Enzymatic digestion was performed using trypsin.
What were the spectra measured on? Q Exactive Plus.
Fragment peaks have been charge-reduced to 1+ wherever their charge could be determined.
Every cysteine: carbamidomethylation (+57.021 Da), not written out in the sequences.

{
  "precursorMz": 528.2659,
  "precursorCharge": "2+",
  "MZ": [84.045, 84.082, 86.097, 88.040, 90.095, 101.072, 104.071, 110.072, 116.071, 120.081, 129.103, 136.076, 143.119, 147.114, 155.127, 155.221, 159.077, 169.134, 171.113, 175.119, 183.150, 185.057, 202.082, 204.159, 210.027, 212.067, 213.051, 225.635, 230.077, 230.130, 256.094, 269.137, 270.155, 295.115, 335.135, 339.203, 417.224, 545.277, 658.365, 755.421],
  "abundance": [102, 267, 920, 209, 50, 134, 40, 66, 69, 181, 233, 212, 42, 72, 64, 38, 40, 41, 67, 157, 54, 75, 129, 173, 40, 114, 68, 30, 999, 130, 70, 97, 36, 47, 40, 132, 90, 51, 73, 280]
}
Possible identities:
  DNAPLQFDK[Label:13C(6)15N(2)] (confident)
Chemical formula: C40[13C]6H70N10[15N]2O16; Calculated mass: 1054.5175 Da; Mass error: -0.2 ppm; Share of listed intensity explained: 62%; Bond coverage: 7 of 8; Measured neutral mass: 1054.517 Da
Fragment ions:
Q-NH3 immonium: 84.05
L/I immonium: 86.10
a1: 88.04
Q immonium: 101.07
F immonium: 120.08
y1: 155.13
a2: 202.08
b2-H2O: 212.07
b2-NH3: 213.05
b2: 230.08
y2: 270.16
internal PLQ: 339.20
y3: 417.22
y4: 545.28
y5: 658.37
y6: 755.42